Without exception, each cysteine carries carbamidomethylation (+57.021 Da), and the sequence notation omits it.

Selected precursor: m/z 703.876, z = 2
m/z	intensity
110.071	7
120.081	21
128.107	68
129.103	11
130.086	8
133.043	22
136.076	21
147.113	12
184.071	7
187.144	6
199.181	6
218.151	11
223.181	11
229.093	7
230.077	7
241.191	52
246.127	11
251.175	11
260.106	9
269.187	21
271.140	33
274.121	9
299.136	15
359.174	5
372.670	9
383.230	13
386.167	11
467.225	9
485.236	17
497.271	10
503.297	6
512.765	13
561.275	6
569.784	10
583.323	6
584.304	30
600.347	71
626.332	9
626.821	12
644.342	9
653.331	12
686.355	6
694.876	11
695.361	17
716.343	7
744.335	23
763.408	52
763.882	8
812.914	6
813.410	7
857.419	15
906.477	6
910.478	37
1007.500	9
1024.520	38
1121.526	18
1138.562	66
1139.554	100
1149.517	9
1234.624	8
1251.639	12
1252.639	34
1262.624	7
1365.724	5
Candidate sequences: {"(ac)-LLNNFYPREAK": "confident"}
Mods: acetylation on the N-terminus
Bonds covered: 9 of 10
Assignments: F immonium (120.08) | a1 (128.11) | y1-H2O (129.10) | y1-NH3 (130.09) | Y immonium (136.08) | y1 (147.11) | y2 (218.15) | internal NN (229.09) | a2 (241.19) | b2-H2O (251.18) | b2 (269.19) | b3 (383.23) | b4 (497.27) | y4 (503.30) | y8^2 (512.77) | y9-NH3^2 (561.28) | y9^2 (569.78) | y5-NH3 (583.32) | y5 (600.35) | y10^2 (626.33) | b5 (644.34) | parent-H2O^2 (694.88) | parent-NH3^2 (695.36) | y6 (763.41) | y7 (910.48) | y8-NH3 (1007.50) | y8 (1024.52) | y9-NH3 (1121.53) | y9 (1138.56) | y10-NH3 (1234.62) | y10 (1251.64)

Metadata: Origin (species): Homo sapiens. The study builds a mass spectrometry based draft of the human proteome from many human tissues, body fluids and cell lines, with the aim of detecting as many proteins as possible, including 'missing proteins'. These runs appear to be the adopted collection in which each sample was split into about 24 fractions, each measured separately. Ion dissociation was performed by HCD.